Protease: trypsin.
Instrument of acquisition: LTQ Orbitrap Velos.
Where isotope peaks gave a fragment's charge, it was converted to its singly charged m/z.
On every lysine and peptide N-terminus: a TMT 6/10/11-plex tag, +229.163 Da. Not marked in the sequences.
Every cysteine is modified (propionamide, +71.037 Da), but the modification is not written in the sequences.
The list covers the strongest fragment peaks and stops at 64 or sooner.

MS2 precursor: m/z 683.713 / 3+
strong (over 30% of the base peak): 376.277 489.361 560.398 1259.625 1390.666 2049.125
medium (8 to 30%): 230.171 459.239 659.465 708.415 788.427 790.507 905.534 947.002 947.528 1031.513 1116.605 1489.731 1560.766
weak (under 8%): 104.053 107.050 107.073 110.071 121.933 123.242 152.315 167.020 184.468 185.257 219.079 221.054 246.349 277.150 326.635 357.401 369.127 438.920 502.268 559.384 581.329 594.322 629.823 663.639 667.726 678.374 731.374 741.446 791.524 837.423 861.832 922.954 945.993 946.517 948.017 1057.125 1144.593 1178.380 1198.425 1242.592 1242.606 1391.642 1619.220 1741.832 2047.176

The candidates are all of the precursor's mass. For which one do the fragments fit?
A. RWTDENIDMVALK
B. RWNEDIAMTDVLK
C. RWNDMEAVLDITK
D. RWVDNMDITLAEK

Best fit: A
Matched b and y ions by option: 15 for A, 4 for B, 2 for C and 4 for D.

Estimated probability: 99%
Ions assigned:
ion	m/z
immonium M	104.053
whole tag	230.171
y1	376.277
b5(2+)	459.239
y2	489.361
y3	560.398
y4	659.465
b4	788.427
y5	790.507
b12(2+)	837.423
y6	905.534
b6	1031.513
a7	1116.605
b7	1144.593
b8-NH3	1242.592
b8	1259.625
b9	1390.666
b10	1489.731
b11	1560.766
p	2049.125